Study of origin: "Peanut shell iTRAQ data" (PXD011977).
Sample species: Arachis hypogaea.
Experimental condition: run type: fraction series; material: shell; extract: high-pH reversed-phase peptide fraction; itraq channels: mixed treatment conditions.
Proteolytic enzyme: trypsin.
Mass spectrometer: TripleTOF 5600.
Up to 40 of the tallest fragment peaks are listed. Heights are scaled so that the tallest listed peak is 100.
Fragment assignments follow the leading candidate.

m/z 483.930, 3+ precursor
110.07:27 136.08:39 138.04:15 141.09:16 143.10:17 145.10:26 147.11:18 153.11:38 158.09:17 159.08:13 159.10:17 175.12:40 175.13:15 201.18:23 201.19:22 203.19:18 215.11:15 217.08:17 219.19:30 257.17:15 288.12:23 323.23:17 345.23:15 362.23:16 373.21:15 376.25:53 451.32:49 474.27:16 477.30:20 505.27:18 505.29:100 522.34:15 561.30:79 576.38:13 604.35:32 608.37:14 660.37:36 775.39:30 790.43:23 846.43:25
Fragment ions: [(175.12, "y1 +R"), (474.27, "y4 +EAV"), (561.30, "y5 +S"), (660.37, "y6 +V"), (775.39, "y7 +D"), (846.43, "y8 +A"), (376.25, "b1 +(+304.21)-A"), (505.29, "b2 +E"), (604.35, "b3 +V"), (790.43, "b5 +AD"), (158.09, "y1-NH3"), (477.30, "a2"), (217.08, "internal SE")]
Peptide call: (+304.21)-AEVADVSEAVR
Chance of being right: 99%
Calculated mass: 1448.7778 Da
Matched intensity: 47%
Bond coverage: 8 of 10
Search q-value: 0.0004
Order not fixed by the main ion series: E8-V10